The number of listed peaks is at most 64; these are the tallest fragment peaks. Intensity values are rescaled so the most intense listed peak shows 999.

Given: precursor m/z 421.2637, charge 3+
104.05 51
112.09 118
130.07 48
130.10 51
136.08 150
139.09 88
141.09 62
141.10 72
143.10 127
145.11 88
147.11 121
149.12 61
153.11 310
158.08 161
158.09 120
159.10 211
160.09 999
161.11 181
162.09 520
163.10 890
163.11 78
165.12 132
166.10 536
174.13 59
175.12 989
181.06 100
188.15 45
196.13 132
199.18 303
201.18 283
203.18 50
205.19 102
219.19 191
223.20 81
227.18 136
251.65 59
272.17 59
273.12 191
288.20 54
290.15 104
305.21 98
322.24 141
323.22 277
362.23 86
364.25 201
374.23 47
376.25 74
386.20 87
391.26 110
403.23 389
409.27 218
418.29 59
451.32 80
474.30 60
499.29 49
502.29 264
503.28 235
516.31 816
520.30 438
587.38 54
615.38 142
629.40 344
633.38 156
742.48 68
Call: [iTRAQ8plex]-SQLIILDR
Confidence: 99%
PTMs: an iTRAQ 8-plex tag on the N-terminus
Molecular formula: C49[13C]7H100N15[15N]O16
Theoretical neutral mass: 1260.7708 Da
Explained intensity: 38%
Cleavages seen: 6 of 7
Peak identities: imm. R-NH3 (112.09) | y1-NH3 (158.09) | y1 (175.12) | y2-NH3 (273.12) | y2 (290.15) | whole tag (305.21) | a1 (364.25) | y3-NH3 (386.20) | y3 (403.23) | y4-NH3 (499.29) | b2-H2O (502.29) | b2-NH3 (503.28) | y4 (516.31) | b2 (520.30) | b3-H2O (615.38) | y5 (629.40) | b3 (633.38) | y6 (742.48)

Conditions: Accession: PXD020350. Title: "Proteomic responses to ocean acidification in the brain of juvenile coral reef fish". Organism of origin: Acanthochromis polyacanthus. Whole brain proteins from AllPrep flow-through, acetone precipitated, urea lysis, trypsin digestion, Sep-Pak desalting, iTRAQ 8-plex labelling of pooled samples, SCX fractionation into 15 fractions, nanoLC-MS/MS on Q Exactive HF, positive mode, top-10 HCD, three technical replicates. Sample details: material: whole brain; time: juvenile, 5 weeks old; extract: protein, tryptic peptides, SCX fractionated; mixed channels: control and elevated CO2 (short-term, long-term, inter-generational) for sensitive and tolerant parental phenotypes. Proteins were cut into peptides with trypsin. Instrument used: Q Exactive HF.